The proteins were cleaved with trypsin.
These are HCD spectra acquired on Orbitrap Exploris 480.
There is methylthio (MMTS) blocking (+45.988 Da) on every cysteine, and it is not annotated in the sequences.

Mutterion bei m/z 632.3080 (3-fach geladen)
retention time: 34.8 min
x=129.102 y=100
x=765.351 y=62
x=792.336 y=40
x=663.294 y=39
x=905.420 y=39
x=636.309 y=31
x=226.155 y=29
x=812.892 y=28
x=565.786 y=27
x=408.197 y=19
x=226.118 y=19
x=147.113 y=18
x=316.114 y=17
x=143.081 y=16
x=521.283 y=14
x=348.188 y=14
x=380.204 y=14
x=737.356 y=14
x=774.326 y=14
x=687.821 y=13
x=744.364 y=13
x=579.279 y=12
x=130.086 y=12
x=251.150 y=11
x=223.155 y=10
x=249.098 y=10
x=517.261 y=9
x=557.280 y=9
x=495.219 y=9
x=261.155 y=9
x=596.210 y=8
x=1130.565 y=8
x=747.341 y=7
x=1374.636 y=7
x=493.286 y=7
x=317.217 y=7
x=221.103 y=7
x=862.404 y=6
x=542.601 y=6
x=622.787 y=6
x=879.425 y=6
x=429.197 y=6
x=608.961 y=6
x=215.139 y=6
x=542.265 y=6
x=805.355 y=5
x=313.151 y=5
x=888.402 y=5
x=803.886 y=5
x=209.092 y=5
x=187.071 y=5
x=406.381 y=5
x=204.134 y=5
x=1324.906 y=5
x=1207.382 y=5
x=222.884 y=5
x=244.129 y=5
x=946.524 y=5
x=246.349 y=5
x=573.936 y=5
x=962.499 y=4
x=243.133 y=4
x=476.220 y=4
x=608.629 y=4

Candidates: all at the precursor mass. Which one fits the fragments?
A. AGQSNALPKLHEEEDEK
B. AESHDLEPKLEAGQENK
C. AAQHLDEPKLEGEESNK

Candidate C. Matching b and y ions: 1 for A, 2 for B and 19 for C.

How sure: 0.99
Peak annotations:
- 129.10: y1-H2O
- 130.09: y1-NH3
- 143.08: b2
- 147.11: y1
- 187.07: internal EG
- 215.14: internal LE-CO
- 223.16: internal HL-CO
- 226.16: internal PK
- 243.13: internal LE
- 244.13: y2-NH3
- 251.15: internal HL
- 261.16: y2
- 316.11: internal EGE
- 348.19: y3
- 380.20: a4
- 408.20: b4
- 429.20: internal LEGE
- 493.29: a5
- 495.22: internal HLDE
- 517.26: y9^2
- 521.28: b5
- 542.27: y14^3
- 542.60: y14^3+i
- 557.28: y10-NH3^2
- 565.79: y10^2
- 608.63: y16^3
- 608.96: y16^3+i
- 636.31: b6
- 663.29: y6
- 687.82: y12^2
- 737.36: a7
- 744.36: y13^2
- 747.34: b7-H2O
- 765.35: b7
- 774.33: y7-H2O
- 792.34: y7
- 803.89: y14-H2O^2
- 812.89: y14^2
- 862.40: b8
- 905.42: y8
- 1130.57: y10
- 1374.64: y12